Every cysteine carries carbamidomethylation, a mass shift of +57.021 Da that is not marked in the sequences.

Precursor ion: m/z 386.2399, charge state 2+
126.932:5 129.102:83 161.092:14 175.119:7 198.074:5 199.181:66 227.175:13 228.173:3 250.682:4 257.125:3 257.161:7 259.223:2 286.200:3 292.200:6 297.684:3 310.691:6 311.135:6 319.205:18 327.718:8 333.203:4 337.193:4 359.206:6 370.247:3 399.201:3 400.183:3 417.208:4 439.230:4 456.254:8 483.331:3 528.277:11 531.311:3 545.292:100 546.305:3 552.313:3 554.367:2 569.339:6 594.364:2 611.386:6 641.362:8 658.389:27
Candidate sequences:
#1 LLKQQAA - 98%
Modified residues: none | Elemental formula: C34H62N10O10 | Precursor error: +0.3 ppm | Explained intensity: 37% | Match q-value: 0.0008 | Measured neutral mass: 770.465 Da
Annotation: a2 (199.181); y6 (658.389); y2 (161.092); b2 (227.175); y5-NH3 (528.277); int(KQQA) (456.254); y6-NH3 (641.362); b5 (611.386); y4 (417.208); b6-NH3++ (333.203); y4-H2O (399.201); y4-NH3 (400.183); b4 (483.331); b5-NH3++ (297.684); int(LKQ) (370.247); b5-NH3 (594.364)

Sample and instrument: Peptides were generated by digestion with trypsin. These are HCD spectra.